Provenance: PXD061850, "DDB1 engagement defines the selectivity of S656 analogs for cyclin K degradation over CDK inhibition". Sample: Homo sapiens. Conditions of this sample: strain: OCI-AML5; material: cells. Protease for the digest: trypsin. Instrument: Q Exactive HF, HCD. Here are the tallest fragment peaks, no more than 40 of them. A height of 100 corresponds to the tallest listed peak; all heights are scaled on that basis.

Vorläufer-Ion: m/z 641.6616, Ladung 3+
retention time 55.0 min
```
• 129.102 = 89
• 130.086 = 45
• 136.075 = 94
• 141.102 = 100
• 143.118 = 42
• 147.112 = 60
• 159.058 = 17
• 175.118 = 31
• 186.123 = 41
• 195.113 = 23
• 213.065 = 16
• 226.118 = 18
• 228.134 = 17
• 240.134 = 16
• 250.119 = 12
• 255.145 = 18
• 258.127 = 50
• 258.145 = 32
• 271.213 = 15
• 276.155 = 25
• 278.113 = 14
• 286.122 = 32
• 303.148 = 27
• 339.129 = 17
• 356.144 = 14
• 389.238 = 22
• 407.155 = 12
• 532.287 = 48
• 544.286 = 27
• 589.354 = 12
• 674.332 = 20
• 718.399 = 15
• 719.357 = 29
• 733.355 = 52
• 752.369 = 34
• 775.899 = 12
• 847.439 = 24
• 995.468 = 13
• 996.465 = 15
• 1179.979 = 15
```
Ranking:
1. (cam)-KLNYEENKEESLLEK - 0.80
2. K(cam)LNYEENKEESLLEK - 0.05
Positional isomers that this scan does not fully resolve.
From protein: Structural maintenance of chromosomes protein 2 (SMC2, O95347)
Organism: Homo sapiens
Interpreted peaks, taking the likeliest candidate:
- 129.102: y1-H2O
- 130.086: y1-NH3
- 136.075: imm. Y
- 141.102: b2-H2O++
- 147.112: y1
- 186.123: b1
- 228.134: LN internal
- 250.119: NY-CO internal
- 258.145: y2-H2O
- 271.213: a2
- 276.155: y2
- 278.113: NY internal
- 389.238: y3
- 407.155: NYE internal
- 589.354: y5
- 674.332: y11++
- 718.399: y6
- 847.439: y7